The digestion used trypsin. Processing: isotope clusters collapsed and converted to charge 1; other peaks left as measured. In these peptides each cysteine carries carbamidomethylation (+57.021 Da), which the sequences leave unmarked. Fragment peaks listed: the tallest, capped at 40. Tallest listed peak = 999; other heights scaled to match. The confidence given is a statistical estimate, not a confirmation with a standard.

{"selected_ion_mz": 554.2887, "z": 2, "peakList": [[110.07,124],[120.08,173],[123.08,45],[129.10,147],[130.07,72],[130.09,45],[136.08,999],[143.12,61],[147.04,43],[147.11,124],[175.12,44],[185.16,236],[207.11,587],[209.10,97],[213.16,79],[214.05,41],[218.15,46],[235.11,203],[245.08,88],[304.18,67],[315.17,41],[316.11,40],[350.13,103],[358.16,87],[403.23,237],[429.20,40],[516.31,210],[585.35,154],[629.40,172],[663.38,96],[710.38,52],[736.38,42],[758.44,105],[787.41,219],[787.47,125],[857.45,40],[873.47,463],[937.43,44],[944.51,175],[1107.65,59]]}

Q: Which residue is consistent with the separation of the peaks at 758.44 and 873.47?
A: The distance between the peaks is 115.03, which fits the residue mass of aspartate (D), 115.03.

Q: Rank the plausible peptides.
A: YADELIANAK (0.99)

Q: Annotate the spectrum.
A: 129.10 y1-18, 130.09 y1-17, 136.08 immonium Y, 147.11 y1, 207.11 a2, 218.15 y2, 235.11 b2, 245.08 internal DE, 315.17 y3-17, 316.11 internal ADE, 350.13 b3, 358.16 internal DEL, 403.23 y4, 429.20 internal ADEL, 516.31 y5, 629.40 y6, 758.44 y7, 873.47 y8, 944.51 y9

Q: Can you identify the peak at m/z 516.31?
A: That peak, m/z 516.31, is y5: the last 5 residues (IANAK), charge 1+.

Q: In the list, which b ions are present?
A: b2 and b3.